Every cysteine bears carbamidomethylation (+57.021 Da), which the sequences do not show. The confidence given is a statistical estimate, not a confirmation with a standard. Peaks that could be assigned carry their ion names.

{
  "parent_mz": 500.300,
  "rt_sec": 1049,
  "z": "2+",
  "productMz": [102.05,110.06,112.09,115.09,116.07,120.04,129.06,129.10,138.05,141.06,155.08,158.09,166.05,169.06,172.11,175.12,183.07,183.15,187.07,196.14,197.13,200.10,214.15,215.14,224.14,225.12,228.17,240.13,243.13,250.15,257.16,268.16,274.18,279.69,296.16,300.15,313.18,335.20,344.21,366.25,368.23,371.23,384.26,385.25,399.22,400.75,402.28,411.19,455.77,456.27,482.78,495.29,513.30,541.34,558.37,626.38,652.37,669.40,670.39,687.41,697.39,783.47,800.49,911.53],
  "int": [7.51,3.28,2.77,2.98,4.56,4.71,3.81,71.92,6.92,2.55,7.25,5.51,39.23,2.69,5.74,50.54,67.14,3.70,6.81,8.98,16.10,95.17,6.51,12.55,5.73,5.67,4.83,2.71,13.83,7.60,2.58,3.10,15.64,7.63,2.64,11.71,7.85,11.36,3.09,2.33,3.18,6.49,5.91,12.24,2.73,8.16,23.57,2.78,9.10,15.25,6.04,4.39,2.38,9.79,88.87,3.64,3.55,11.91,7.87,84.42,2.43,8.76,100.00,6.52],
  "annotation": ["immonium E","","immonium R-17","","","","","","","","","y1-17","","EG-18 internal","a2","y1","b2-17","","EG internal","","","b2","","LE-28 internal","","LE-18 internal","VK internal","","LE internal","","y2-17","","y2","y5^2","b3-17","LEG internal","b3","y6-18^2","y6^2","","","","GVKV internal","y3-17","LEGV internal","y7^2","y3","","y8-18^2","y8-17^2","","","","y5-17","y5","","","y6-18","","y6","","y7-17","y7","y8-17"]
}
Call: AQLEGVKVR
Estimated confidence: 99%
Lower-ranked matches: none found
Backbone bonds with an ion: 6 of 8
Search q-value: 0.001
Species: Streptomyces coelicolor
Measured neutral mass: 998.585 Da
Residues the ladder does not order: A1-Q2, G5-V6

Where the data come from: Source species: Streptomyces coelicolor A3(2). YEME cultures treated with 0.25 µg/ml tetracycline for 2 h; 70S ribosomes purified by sucrose gradient, urea denatured, reduced, alkylated, trypsin digested, C18 cleaned; nanoLC C18 100 min gradient, Q Exactive HCD, label-free quantification in MaxQuant. Sample conditions: strain: A3(2); material: 70S ribosome fraction; genotype: wblC deletion mutant; treatment: tetracycline; dose: 0.25 µg/ml; time: 2 h. Proteolysis was carried out with trypsin. The mass spectrometer used was Q Exactive, with HCD as the fragmentation method.